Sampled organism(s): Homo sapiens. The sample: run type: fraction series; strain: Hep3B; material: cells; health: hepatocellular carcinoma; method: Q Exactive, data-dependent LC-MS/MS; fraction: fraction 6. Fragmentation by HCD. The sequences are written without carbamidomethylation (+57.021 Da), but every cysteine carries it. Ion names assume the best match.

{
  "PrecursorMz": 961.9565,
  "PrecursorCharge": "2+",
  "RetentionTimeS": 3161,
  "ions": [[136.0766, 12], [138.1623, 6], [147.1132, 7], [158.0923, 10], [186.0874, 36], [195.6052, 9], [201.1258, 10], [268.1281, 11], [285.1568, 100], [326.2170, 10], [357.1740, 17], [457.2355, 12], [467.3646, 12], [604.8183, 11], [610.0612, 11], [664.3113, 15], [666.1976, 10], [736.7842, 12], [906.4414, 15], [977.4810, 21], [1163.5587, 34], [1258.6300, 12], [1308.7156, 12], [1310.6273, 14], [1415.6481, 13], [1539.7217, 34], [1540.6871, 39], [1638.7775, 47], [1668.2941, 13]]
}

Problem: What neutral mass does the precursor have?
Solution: The calculation (m/z − 1.00728) × 2 returns 1921.898 Da.

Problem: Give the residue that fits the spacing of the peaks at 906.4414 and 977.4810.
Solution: Taking the difference yields 71.0396, in agreement with alanine (A), residue mass 71.0371.

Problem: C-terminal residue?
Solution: Lysine, written K.

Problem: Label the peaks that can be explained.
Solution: 147.11 -> y1 +K, 664.31 -> y6, 906.44 -> y8 +EI, 977.48 -> y9 +A, 1163.56 -> y10 +W, 1310.63 -> y11 +F, 1638.78 -> y14 +VND, 186.09 -> b2 +NA, 285.16 -> b3 +V, 268.13 -> b3-NH3, 158.09 -> a2, 201.13 -> internal IS

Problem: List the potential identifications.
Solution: NAVVNDFWAEISESVDK
How sure: 0.99